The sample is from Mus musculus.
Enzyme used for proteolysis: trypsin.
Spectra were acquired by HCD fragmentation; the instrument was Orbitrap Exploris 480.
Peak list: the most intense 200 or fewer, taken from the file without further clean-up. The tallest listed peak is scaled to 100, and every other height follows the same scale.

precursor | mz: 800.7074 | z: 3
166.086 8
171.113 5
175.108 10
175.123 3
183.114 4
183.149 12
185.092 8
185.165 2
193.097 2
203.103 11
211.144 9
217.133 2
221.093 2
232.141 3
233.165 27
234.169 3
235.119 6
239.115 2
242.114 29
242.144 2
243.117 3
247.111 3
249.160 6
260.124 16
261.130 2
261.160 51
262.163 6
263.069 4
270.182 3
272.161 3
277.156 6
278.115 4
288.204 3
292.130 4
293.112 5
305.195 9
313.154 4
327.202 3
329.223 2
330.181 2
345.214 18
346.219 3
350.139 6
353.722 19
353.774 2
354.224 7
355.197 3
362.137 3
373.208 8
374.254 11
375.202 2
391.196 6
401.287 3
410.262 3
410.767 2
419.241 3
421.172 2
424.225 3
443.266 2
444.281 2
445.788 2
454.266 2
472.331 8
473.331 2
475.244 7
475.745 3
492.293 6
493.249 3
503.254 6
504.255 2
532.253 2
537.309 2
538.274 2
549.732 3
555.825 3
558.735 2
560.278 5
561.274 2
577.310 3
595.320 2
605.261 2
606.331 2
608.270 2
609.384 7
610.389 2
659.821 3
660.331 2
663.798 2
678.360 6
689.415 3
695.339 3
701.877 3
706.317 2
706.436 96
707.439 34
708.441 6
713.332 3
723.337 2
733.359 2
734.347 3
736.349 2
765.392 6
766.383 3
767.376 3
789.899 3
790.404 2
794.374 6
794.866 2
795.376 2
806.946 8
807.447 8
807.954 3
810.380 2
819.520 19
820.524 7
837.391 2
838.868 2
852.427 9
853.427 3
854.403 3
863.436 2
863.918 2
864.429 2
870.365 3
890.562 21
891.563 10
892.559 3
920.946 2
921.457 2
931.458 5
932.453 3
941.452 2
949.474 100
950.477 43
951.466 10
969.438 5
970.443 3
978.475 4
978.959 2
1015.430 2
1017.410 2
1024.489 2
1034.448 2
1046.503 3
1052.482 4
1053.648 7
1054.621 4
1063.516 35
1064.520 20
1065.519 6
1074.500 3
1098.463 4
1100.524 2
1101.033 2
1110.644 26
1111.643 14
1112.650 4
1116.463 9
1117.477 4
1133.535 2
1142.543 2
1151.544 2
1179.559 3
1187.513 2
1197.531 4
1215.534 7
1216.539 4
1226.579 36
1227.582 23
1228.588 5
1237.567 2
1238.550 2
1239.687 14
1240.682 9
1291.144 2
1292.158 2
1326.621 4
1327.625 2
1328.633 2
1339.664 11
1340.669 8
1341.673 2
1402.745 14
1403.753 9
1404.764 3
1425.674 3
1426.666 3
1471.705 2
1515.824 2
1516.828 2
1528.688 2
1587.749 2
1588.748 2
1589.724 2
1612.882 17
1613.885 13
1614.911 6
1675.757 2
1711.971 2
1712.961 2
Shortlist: {"AEPFDDFLFPASSRPSGSETSR": "tentative"}
Neutral mass: 2399.100 Da
Explained peaks: 1063.52: y10, 1064.52: y10 isotope, 1065.52: y10 2nd isotope, 969.44: y18-H2O²⁺, 978.48: y18²⁺, 1046.50: y10-NH3, 789.90: y15²⁺, 1179.56: b10, 659.82: y13²⁺, 733.36: y14²⁺, 863.44: y16²⁺, 1133.54: y11-NH3, 1151.54: a10, 790.40: y15²⁺ isotope, 723.34: y7, 920.95: y17²⁺, 1100.52: y20²⁺, 532.25: y10²⁺, 1101.03: y20²⁺ isotope, 561.27: y5-H2O, 706.32: y7-NH3
Likely also present: TTGIVM(ox)DSGDGVTHTVPIYEGYALPHAILR/4 at m/z 800.66, with 203.10: b2, 260.12: b3, 288.20: y2, 373.21: b4, 401.29: y3, 609.38: y5, 706.44: y6, 819.52: y7, 890.56: y8, 1110.64: y10, 1239.69: y11, 1402.75: y12, 1612.88: y14